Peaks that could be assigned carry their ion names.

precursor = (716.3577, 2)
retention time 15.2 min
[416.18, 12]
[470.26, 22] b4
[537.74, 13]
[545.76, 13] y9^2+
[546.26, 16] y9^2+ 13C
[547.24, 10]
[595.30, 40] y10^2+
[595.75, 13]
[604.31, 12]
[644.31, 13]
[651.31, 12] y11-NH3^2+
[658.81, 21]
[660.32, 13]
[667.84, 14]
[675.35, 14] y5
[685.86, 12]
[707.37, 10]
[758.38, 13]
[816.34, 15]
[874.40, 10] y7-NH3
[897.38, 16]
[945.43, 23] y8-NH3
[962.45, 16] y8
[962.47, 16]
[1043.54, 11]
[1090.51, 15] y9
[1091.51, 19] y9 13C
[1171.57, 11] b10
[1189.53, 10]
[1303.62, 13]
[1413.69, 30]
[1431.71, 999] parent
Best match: LEVQATDREENK
Assignment confidence: high, 90%
Bond coverage: 5 of 11; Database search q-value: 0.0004; Protein: DNA topoisomerase 1 (TOP1, P11387)

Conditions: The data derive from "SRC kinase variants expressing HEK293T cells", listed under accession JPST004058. The specimen is from Homo sapiens. Conditions of this sample: strain: HEK293T; material: cell lysate; extract: TiO2 phosphopeptide enrichment. Cleaved with trypsin.